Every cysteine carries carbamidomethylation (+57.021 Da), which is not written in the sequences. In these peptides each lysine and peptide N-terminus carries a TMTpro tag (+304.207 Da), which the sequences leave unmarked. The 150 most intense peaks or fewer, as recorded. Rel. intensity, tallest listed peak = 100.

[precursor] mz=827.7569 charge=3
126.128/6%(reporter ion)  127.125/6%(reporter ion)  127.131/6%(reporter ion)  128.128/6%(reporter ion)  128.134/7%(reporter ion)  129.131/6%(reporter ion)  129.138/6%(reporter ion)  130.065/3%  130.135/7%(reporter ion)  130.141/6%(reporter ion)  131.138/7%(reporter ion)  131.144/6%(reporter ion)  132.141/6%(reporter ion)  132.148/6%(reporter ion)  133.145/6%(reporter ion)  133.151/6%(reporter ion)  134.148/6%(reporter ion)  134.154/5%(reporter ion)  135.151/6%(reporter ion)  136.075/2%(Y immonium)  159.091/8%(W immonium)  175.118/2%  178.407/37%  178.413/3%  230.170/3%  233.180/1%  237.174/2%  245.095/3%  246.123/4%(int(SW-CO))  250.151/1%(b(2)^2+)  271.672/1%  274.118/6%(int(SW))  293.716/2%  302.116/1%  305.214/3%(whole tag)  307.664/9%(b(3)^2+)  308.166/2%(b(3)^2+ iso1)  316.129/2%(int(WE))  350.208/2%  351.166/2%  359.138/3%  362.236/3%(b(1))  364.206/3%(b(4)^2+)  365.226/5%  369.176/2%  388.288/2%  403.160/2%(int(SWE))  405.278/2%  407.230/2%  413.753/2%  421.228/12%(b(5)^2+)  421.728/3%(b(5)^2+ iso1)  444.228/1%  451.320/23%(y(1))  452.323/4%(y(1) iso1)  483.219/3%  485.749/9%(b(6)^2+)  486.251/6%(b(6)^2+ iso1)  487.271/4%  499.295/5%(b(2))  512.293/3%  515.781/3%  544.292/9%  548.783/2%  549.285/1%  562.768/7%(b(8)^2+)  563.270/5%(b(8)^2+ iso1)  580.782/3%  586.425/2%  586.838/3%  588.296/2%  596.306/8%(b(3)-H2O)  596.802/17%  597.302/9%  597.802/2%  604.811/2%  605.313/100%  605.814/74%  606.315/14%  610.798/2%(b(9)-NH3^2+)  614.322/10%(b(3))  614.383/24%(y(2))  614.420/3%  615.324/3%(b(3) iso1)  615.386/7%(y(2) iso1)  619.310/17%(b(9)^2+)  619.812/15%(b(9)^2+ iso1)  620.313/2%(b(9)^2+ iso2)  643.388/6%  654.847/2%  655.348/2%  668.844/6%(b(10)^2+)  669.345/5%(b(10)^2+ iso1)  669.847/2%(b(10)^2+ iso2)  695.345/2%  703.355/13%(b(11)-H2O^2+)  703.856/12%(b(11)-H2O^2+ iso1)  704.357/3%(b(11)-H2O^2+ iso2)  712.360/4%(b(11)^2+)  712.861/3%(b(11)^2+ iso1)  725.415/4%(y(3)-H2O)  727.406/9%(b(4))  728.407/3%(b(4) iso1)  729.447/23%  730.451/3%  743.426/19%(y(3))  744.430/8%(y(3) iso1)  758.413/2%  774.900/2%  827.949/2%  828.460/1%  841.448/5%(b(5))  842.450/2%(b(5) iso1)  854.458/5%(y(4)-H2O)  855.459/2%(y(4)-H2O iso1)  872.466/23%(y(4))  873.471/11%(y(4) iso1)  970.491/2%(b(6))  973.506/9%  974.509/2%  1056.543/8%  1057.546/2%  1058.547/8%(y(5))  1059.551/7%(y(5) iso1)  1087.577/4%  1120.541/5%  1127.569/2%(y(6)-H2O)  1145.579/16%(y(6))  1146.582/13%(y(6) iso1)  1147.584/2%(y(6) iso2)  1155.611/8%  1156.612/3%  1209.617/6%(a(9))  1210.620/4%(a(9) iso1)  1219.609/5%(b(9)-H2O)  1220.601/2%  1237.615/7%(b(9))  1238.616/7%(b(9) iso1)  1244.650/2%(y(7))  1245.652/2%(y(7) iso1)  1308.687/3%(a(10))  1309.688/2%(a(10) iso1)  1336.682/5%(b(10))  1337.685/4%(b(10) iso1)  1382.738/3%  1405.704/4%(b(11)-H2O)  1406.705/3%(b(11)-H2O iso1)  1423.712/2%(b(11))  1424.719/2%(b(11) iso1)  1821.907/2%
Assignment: GHDLNED(-18.01)GLVSWEEYK 0.85
Matched intensity: 56% | From protein: Calumenin (CALU, O43852) | Residues: 115-130 | Stretches of unproven order: D7-G8

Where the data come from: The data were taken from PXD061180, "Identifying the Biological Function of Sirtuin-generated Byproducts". The sample was prepared from Homo sapiens. Proteolytic enzyme: trypsin. How were the spectra acquired? On Orbitrap Fusion Lumos, using HCD.